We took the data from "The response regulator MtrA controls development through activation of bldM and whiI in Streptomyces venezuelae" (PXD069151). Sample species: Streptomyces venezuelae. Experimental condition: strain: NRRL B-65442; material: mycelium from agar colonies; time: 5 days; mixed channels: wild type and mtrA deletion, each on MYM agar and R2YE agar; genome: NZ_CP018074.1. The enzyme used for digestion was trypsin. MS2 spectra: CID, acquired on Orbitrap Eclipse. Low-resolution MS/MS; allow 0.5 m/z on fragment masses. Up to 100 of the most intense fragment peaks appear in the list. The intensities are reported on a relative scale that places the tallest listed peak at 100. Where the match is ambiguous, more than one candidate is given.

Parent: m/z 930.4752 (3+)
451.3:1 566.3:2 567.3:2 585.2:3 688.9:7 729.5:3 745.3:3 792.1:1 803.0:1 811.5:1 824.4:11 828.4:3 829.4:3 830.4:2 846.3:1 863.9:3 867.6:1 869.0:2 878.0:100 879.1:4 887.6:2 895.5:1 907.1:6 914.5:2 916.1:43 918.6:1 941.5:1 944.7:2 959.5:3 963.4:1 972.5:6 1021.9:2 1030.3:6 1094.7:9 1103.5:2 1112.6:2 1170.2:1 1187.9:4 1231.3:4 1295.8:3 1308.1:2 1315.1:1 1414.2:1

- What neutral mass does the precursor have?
  The expression (m/z − 1.00728) × 3 evaluates to 2788.404 Da.

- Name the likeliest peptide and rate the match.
  1. QAESWEDLPEDIK[TMTpro]NTYDK[TMTpro] - confident, 99%

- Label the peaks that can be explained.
  729.5: y3+ | 688.9: y6++ | 916.1: y10++ | 972.5: y11++ | 1030.3: y12++ | 1094.7: y13++ | 1187.9: y14++ | 1231.3: y15++ | 1295.8: y16++ | 959.5: b8+ | 1112.6: b16++ | 907.1: y10-H2O++ | 585.2: b5-NH3+ | 828.4: b7-H2O+ | 829.4: b7-NH3+ | 914.5: b13-H2O++

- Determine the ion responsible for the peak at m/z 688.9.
  At m/z 688.9: y6++, corresponding to the last 6 residues (KNTYDK), charge 2+.